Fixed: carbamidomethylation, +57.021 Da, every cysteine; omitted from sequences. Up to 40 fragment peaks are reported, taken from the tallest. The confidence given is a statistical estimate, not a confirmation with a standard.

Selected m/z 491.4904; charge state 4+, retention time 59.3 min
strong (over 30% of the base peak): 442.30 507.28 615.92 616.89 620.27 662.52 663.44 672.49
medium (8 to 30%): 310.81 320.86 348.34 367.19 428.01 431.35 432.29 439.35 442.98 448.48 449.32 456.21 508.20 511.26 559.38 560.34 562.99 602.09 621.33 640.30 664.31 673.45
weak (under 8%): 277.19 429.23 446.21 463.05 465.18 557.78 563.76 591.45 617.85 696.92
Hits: {"LYAYEPADTALLLDNMK with a sodium ion in place of a proton (+21.982 Da) (unlocalised)": 0.40, "anything else": 0.60}
Fragment matches: 277.19 = b2+ | 310.81 = y5++ | 348.34 = b3+ | 367.19 = y6++ | 507.28 = y4+ | 508.20 = y4+ isotope | 511.26 = b4+ | 559.38 = b10++ | 615.92 = b11++ | 620.27 = y5+ | 621.33 = y5+ isotope | 640.30 = b5+ | 662.52 = y12++ | 663.44 = b12-H2O++ | 672.49 = b12++

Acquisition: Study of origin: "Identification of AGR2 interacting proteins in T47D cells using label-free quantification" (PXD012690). The sample under study is from Homo sapiens. Conditions of this sample: strain: T47D; material: cell lysate pull-down eluate; medium: DMEM high glucose with 10% fetal bovine serum. Cleaved with trypsin. Instrument: LTQ Orbitrap Velos; fragmentation: CID. MS2 resolution: low (0.5 m/z tolerance).